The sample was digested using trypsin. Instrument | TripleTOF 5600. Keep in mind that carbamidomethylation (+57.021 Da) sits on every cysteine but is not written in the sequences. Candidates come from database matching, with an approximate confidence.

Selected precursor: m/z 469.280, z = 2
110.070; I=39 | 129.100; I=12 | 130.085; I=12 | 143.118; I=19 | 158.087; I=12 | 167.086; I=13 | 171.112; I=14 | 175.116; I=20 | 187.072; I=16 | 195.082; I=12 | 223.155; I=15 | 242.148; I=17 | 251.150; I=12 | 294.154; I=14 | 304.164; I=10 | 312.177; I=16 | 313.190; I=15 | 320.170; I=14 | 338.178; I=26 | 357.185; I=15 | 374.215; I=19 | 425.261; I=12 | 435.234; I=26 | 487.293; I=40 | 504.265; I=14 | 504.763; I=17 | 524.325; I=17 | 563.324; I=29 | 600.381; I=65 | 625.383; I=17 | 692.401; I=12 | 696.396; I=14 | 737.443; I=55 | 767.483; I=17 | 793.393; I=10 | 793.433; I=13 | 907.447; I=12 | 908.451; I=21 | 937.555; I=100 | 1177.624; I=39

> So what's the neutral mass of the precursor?
Result 936.545 Da; calc: (m/z − 1.00728) × 2.

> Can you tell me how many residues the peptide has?
9 residues long.

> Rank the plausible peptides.
GLAATVIHR
Assignment confidence: very high

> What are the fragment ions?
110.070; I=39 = imm. H | 129.100; I=12 = none | 130.085; I=12 = none | 143.118; I=19 = a2+ | 158.087; I=12 = none | 167.086; I=13 = none | 171.112; I=14 = b2+ | 175.116; I=20 = y1+ | 187.072; I=16 = none | 195.082; I=12 = none | 223.155; I=15 = none | 242.148; I=17 = b3+ | 251.150; I=12 = none | 294.154; I=14 = none | 304.164; I=10 = none | 312.177; I=16 = y2+ | 313.190; I=15 = b4+ | 320.170; I=14 = none | 338.178; I=26 = none | 357.185; I=15 = none | 374.215; I=19 = none | 425.261; I=12 = y3+ | 435.234; I=26 = none | 487.293; I=40 = none | 504.265; I=14 = none | 504.763; I=17 = none | 524.325; I=17 = y4+ | 563.324; I=29 = none | 600.381; I=65 = none | 625.383; I=17 = y5+ | 692.401; I=12 = none | 696.396; I=14 = none | 737.443; I=55 = none | 767.483; I=17 = none | 793.393; I=10 = none | 793.433; I=13 = none | 907.447; I=12 = none | 908.451; I=21 = none | 937.555; I=100 = precursor+ | 1177.624; I=39 = none